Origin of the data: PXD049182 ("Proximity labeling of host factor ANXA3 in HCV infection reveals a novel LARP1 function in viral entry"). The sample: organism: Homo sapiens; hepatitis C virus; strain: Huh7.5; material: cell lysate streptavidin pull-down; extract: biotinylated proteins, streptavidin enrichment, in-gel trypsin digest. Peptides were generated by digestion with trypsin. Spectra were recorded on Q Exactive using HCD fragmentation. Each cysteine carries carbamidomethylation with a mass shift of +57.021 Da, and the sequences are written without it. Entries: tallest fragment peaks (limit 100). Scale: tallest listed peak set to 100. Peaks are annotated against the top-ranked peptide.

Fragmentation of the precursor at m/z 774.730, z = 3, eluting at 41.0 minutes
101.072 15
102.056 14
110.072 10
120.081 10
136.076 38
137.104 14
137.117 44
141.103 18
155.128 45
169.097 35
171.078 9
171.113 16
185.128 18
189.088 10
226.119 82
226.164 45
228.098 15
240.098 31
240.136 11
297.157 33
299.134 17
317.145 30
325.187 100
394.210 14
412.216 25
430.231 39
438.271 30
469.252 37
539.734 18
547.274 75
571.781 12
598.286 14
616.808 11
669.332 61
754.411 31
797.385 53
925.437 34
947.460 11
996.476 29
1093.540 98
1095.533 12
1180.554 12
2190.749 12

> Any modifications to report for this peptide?
Yes, it carries a heavy SILAC label on K23.

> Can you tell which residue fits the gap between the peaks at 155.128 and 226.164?
A difference of 71.036 is observed; it matches alanine (A), residue mass 71.037.

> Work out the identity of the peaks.
| m/z | ion |
|---|---|
| 325.19 | int(PQV) |
| 1093.54 | y10 |
| 226.12 | int(PQ) |
| 547.27 | y10^2 |
| 669.33 | y6 |
| 797.39 | y7 |
| 226.16 | y2 |
| 155.13 | y1 |
| 137.12 | y1-18 |
| 430.23 | b5 |
| 469.25 | y4 |
| 169.10 | int(AP) |
| 297.16 | int(APQ) |
| 754.41 | b8 |
| 438.27 | int(PQVL) |
| 317.15 | int(GSTA) |
| 996.48 | y9 |
| 412.22 | b5-18 |
| 141.10 | int(AP-28) |
| 171.11 | b2 |
| 101.07 | Imm-Q |
| 102.06 | Imm-E |
| 240.14 | b3-18 |
| 189.09 | int(ST) |
| 171.08 | int(ST-18) |

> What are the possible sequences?
LGSTAPQVLSTSSPAQQAENEAK[+8.0142]
Probability correct: 99%
Other possibilities: none

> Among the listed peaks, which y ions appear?
y1, y2, y4, y6, y7, y9 and y10.